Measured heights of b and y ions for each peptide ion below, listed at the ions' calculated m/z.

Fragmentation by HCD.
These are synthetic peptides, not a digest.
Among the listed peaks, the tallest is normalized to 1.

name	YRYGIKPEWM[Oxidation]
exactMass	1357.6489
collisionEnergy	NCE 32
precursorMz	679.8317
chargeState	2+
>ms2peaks
mz 166.053 intensity 0.17 [y1] | mz 320.172 intensity 0.10 [b2] | mz 352.133 intensity 0.35 [y2] | mz 391.221 intensity 0.01 [b6++] | mz 439.748 intensity 0.07 [b7++] |
mz 481.175 intensity 0.01 [y3] | mz 483.235 intensity 0.02 [b3] | mz 504.269 intensity 0.10 [b8++] | mz 540.257 intensity 0.05 [b4] | mz 578.228 intensity 0.39 [y4] |
mz 597.309 intensity 0.24 [b9++] | mz 598.300 intensity 0.01 [y9++] | mz 653.341 intensity 0.28 [b5] | mz 706.323 intensity 0.07 [y5] | mz 781.436 intensity 1.00 [b6] |
mz 819.407 intensity 0.01 [y6] | mz 876.428 intensity 0.01 [y7] | mz 878.488 intensity 0.03 [b7] | mz 1007.531 intensity 0.34 [b8] | mz 1039.492 intensity 0.03 [y8] |
mz 1193.610 intensity 0.04 [b9]

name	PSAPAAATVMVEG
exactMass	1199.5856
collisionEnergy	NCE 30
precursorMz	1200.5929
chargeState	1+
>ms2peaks
mz 256.129 intensity 0.42 [b3] | mz 353.182 intensity 0.16 [b4] | mz 424.219 intensity 0.52 [b5] | mz 495.256 intensity 0.74 [b6] | mz 566.293 intensity 1.00 [b7] |
mz 667.341 intensity 0.70 [b8] | mz 766.409 intensity 0.74 [b9] | mz 897.450 intensity 0.52 [b10] | mz 945.471 intensity 0.15 [y10] | mz 996.518 intensity 0.27 [b11] |
mz 1125.561 intensity 0.18 [b12]

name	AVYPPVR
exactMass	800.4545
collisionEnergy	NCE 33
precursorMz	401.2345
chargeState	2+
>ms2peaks
mz 171.113 intensity 0.23 [b2] | mz 175.119 intensity 0.53 [y1] | mz 234.650 intensity 0.43 [y4++] | mz 371.240 intensity 0.50 [y3] | mz 468.293 intensity 1.00 [y4] |
mz 631.356 intensity 0.55 [y5]

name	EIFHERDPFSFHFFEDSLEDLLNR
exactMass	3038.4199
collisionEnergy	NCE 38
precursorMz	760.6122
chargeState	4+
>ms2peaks
mz 175.119 intensity 0.47 [y1] | mz 243.134 intensity 0.16 [b2] | mz 289.162 intensity 0.30 [y2] | mz 402.246 intensity 0.58 [y3] | mz 464.220 intensity 0.08 [b7++] |
mz 515.330 intensity 1.00 [y4] | mz 527.261 intensity 0.05 [b4] | mz 586.280 intensity 0.06 [b9++] | mz 629.796 intensity 0.17 [b10++] | mz 630.357 intensity 0.82 [y5] |
mz 656.304 intensity 0.04 [b5] | mz 694.311 intensity 0.19 [b16+++] | mz 703.330 intensity 0.11 [b11++] | mz 749.365 intensity 0.10 [y12++] | mz 759.400 intensity 0.89 [y6] |
mz 771.860 intensity 0.24 [b12++] | mz 812.405 intensity 0.03 [b6] | mz 845.394 intensity 0.14 [b13++] | mz 872.484 intensity 0.17 [y7] | mz 918.928 intensity 0.04 [b14++] |
mz 927.432 intensity 0.30 [b7] | mz 959.516 intensity 0.21 [y8] | mz 983.450 intensity 0.04 [b15++] | mz 1040.963 intensity 0.08 [b16++] | mz 1074.543 intensity 0.16 [y9] |
mz 1203.585 intensity 0.15 [y10] | mz 1258.585 intensity 0.04 [b10] | mz 1350.654 intensity 0.14 [y11] | mz 1405.654 intensity 0.23 [b11] | mz 1497.722 intensity 0.05 [y12] |
mz 1542.712 intensity 0.04 [b12]

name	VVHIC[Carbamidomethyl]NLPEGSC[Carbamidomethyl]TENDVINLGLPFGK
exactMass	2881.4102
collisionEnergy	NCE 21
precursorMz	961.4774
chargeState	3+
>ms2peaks
mz 147.113 intensity 0.02 [y1] | mz 204.134 intensity 0.13 [y2] | mz 336.203 intensity 0.01 [b3] | mz 351.203 intensity 0.02 [y3] | mz 448.255 intensity 1.00 [y4] |
mz 560.284 intensity 0.01 [b10++] | mz 561.340 intensity 0.10 [y5] | mz 603.800 intensity 0.02 [b11++] | mz 609.318 intensity 0.01 [b5] | mz 618.361 intensity 0.26 [y6] |
mz 683.816 intensity 0.01 [b12++] | mz 723.361 intensity 0.03 [b6] | mz 731.445 intensity 0.07 [y7] | mz 734.340 intensity 0.02 [b13++] | mz 758.904 intensity 0.02 [y14++] |
mz 798.861 intensity 0.06 [b14++] | mz 836.445 intensity 0.21 [b7] | mz 838.919 intensity 0.02 [y15++] | mz 845.488 intensity 0.24 [y8] | mz 855.882 intensity 0.03 [b15++] |
mz 910.946 intensity 0.02 [y17++] | mz 913.396 intensity 0.14 [b16++] | mz 958.572 intensity 0.23 [y9] | mz 962.930 intensity 0.22 [b17++] | mz 1019.472 intensity 0.16 [b18++] |
mz 1023.994 intensity 0.10 [y19++] | mz 1057.641 intensity 0.06 [y10] | mz 1062.540 intensity 0.05 [b9] | mz 1076.494 intensity 0.09 [b19++] | mz 1080.536 intensity 0.01 [y20++] |
mz 1119.562 intensity 0.03 [b10] | mz 1133.036 intensity 0.18 [b20++] | mz 1161.546 intensity 0.18 [b21++] | mz 1172.667 intensity 0.06 [y11] | mz 1206.594 intensity 0.03 [b11] |
mz 1218.088 intensity 0.26 [b22++] | mz 1266.615 intensity 0.01 [b23++] | mz 1286.710 intensity 0.07 [y12] | mz 1340.149 intensity 0.04 [b24++] | mz 1368.660 intensity 0.01 [b25++] |
mz 1415.753 intensity 0.03 [y13] | mz 1516.801 intensity 0.02 [y14] | mz 1596.714 intensity 0.01 [b14]

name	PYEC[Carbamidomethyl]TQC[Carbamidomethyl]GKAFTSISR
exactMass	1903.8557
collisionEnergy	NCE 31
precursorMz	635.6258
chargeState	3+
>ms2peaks
mz 175.119 intensity 0.21 [y1] | mz 261.123 intensity 0.52 [b2] | mz 262.151 intensity 0.11 [y2] | mz 375.235 intensity 0.08 [y3] | mz 390.166 intensity 0.26 [b3] |
mz 455.261 intensity 0.03 [y8++] | mz 462.267 intensity 0.28 [y4] | mz 483.772 intensity 0.04 [y9++] | mz 550.197 intensity 0.11 [b4] | mz 563.315 intensity 0.48 [y5] |
mz 563.787 intensity 0.17 [y10++] | mz 598.247 intensity 0.08 [b10++] | mz 627.817 intensity 0.11 [y11++] | mz 651.244 intensity 0.04 [b5] | mz 678.340 intensity 0.29 [y12++] |
mz 710.383 intensity 0.68 [y6] | mz 758.356 intensity 0.70 [y13++] | mz 779.303 intensity 0.08 [b6] | mz 781.420 intensity 1.00 [y7] | mz 822.877 intensity 0.91 [y14++] |
mz 904.409 intensity 0.86 [y15++] | mz 909.515 intensity 0.11 [y8] | mz 939.333 intensity 0.01 [b7] | mz 966.537 intensity 0.38 [y9] | mz 996.355 intensity 0.02 [b8] |
mz 1124.450 intensity 0.03 [b9] | mz 1126.567 intensity 0.36 [y10] | mz 1254.626 intensity 0.12 [y11] | mz 1355.674 intensity 0.09 [y12] | mz 1515.704 intensity 0.02 [y13]

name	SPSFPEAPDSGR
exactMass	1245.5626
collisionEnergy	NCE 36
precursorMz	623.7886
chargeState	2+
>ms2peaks
mz 175.119 intensity 0.04 [y1] | mz 185.092 intensity 0.24 [b2] | mz 232.140 intensity 0.01 [y2] | mz 272.124 intensity 0.19 [b3] | mz 319.172 intensity 0.28 [y3] |
mz 414.696 intensity 0.13 [y8++] | mz 419.193 intensity 0.02 [b4] | mz 434.199 intensity 0.02 [y4] | mz 488.230 intensity 0.01 [y9++] | mz 531.252 intensity 0.15 [y5] |
mz 580.273 intensity 0.01 [y11++] | mz 602.289 intensity 0.29 [y6] | mz 731.332 intensity 0.12 [y7] | mz 828.385 intensity 1.00 [y8] | mz 975.453 intensity 0.08 [y9] |
mz 1062.485 intensity 0.14 [y10] | mz 1072.458 intensity 0.01 [b11]

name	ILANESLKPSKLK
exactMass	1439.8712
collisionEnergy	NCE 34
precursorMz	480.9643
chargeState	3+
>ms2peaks
mz 147.113 intensity 0.31 [y1] | mz 227.175 intensity 0.17 [b2] | mz 260.197 intensity 0.13 [y2] | mz 450.797 intensity 0.07 [y8++] | mz 515.319 intensity 0.06 [y9++] |
mz 572.377 intensity 0.43 [y5] | mz 607.859 intensity 1.00 [y11++] | mz 664.401 intensity 0.49 [y12++] | mz 700.472 intensity 0.12 [y6] | mz 813.556 intensity 0.06 [y7] |
mz 900.588 intensity 0.15 [y8] | mz 1029.630 intensity 0.08 [y9] | mz 1143.673 intensity 0.04 [y10] | mz 1181.689 intensity 0.03 [b11]

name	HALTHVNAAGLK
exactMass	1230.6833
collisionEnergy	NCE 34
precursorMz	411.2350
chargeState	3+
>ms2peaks
mz 147.113 intensity 1.00 [y1] | mz 159.113 intensity 0.10 [y3++] | mz 209.103 intensity 0.27 [b2] | mz 260.197 intensity 0.07 [y2] | mz 280.651 intensity 0.44 [b5++] |
mz 317.218 intensity 0.13 [y3] | mz 322.187 intensity 0.14 [b3] | mz 387.206 intensity 0.69 [b7++] | mz 388.255 intensity 0.08 [y4] | mz 405.235 intensity 0.27 [y8++] |
mz 422.725 intensity 0.59 [b8++] | mz 423.235 intensity 0.41 [b4] | mz 458.243 intensity 0.23 [b9++] | mz 459.293 intensity 0.10 [y5] | mz 486.754 intensity 0.16 [b10++] |
mz 560.294 intensity 0.29 [b5] | mz 573.336 intensity 0.35 [y6] | mz 659.362 intensity 0.10 [b6] | mz 672.404 intensity 0.12 [y7]

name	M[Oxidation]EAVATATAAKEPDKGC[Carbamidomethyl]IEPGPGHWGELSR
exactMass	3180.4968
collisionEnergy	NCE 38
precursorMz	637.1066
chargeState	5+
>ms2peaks
mz 175.119 intensity 0.22 [y1] | mz 262.151 intensity 0.08 [y2] | mz 277.085 intensity 0.39 [b2] | mz 281.153 intensity 0.02 [y5++] | mz 348.122 intensity 0.40 [b3] |
mz 375.235 intensity 0.17 [y3] | mz 398.200 intensity 0.17 [y11+++] | mz 442.722 intensity 0.25 [y7++] | mz 447.191 intensity 0.08 [b4] | mz 471.233 intensity 0.04 [y8++] |
mz 504.278 intensity 0.08 [y4] | mz 519.759 intensity 0.38 [y9++] | mz 548.270 intensity 0.31 [y10++] | mz 561.299 intensity 0.81 [y5] | mz 593.958 intensity 0.04 [y16+++] |
mz 596.797 intensity 1.00 [y11++] | mz 619.276 intensity 0.06 [b6] | mz 632.300 intensity 0.04 [y17+++] | mz 661.318 intensity 0.06 [y12++] | mz 664.651 intensity 0.06 [y18+++] |
mz 717.860 intensity 0.03 [y13++] | mz 747.378 intensity 0.78 [y6] | mz 750.364 intensity 0.05 [y20+++] | mz 797.875 intensity 0.05 [y14++] | mz 826.386 intensity 0.06 [y15++] |
mz 831.404 intensity 0.06 [y23+++] | mz 884.437 intensity 0.13 [y7] | mz 890.433 intensity 0.06 [y16++] | mz 941.459 intensity 0.13 [y8] | mz 996.473 intensity 0.10 [y18++] |
mz 1038.512 intensity 0.14 [y9] | mz 1095.533 intensity 0.11 [y10] | mz 1192.586 intensity 0.48 [y11] | mz 1321.628 intensity 0.09 [y12]

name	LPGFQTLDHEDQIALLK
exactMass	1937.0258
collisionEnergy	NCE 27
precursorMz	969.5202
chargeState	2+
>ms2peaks
mz 260.197 intensity 0.12 [y2] | mz 268.166 intensity 0.11 [b3] | mz 373.281 intensity 0.17 [y3] | mz 444.318 intensity 0.11 [y4] | mz 691.323 intensity 0.64 [b12++] |
mz 747.865 intensity 0.35 [b13++] | mz 757.424 intensity 0.12 [b7] | mz 783.383 intensity 0.90 [b14++] | mz 839.925 intensity 0.41 [b15++] | mz 864.452 intensity 1.00 [y15++] |
mz 872.451 intensity 0.12 [b8] | mz 896.467 intensity 0.11 [b16++] | mz 912.978 intensity 0.96 [y16++] | mz 1066.589 intensity 0.14 [y9] | mz 1181.616 intensity 0.17 [y10] |
mz 1253.580 intensity 0.12 [b11] | mz 1294.700 intensity 0.14 [y11] | mz 1395.748 intensity 0.11 [y12]

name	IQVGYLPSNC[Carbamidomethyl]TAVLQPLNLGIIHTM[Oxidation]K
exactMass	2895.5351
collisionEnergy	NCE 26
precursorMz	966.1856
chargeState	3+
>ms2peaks
mz 242.150 intensity 0.36 [b2] | mz 341.218 intensity 0.08 [b3] | mz 395.196 intensity 0.02 [y3] | mz 398.240 intensity 0.03 [b4] | mz 532.255 intensity 0.06 [y4] |
mz 561.303 intensity 0.12 [b5] | mz 626.858 intensity 0.13 [y11++] | mz 645.339 intensity 0.04 [y5] | mz 674.387 intensity 0.15 [b6] | mz 690.887 intensity 0.01 [y12++] |
mz 747.429 intensity 0.01 [y13++] | mz 815.444 intensity 0.08 [y7] | mz 928.528 intensity 0.05 [y8] | mz 1020.042 intensity 0.01 [y18++] | mz 1042.571 intensity 0.04 [y9] |
mz 1112.085 intensity 1.00 [y20++] | mz 1168.627 intensity 0.28 [y21++] | mz 1250.159 intensity 0.05 [y22++] | mz 1252.708 intensity 0.35 [y11] | mz 1278.669 intensity 0.23 [y23++] |
mz 1304.630 intensity 0.05 [b12] | mz 1328.203 intensity 0.32 [y24++] | mz 1380.767 intensity 0.08 [y12] | mz 1403.699 intensity 0.07 [b13] | mz 1493.851 intensity 0.07 [y13] |
mz 1516.783 intensity 0.02 [b14] | mz 1644.841 intensity 0.03 [b15]